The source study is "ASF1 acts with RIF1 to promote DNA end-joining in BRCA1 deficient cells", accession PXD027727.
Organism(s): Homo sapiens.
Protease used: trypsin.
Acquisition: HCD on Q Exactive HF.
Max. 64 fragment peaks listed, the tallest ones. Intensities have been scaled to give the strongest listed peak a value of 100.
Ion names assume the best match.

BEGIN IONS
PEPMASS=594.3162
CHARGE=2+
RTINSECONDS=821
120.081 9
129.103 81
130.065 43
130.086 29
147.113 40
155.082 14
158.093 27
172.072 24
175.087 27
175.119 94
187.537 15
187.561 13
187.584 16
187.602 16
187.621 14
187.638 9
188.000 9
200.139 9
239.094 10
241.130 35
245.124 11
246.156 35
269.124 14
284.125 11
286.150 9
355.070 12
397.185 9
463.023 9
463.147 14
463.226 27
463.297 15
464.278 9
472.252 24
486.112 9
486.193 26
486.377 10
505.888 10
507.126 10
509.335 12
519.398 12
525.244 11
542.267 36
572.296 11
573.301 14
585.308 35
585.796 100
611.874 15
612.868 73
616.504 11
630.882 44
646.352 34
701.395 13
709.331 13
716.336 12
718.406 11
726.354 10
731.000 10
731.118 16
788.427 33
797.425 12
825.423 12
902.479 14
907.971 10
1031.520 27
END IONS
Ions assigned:
175.12  y1
646.35  y6
902.48  y8
1031.52  y9
286.15  b2
542.27  b4
726.35  b6
825.42  b7
158.09  y1-NH3
245.12  y2-NH3
269.12  b2-NH3
397.19  b3-NH3
525.24  b4-NH3
709.33  b6-NH3
797.43  a7
585.31  p-H2O++
585.80  p-NH3++
Match: REQQPSVTSR
Est. probability: 90%
Lower-ranked matches: none found
Mods: none
Formula: C47H82N18O18
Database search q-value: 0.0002
From protein: DnaJ homolog subfamily B member 2 (DNAJB2, P25686)
Location: 221-230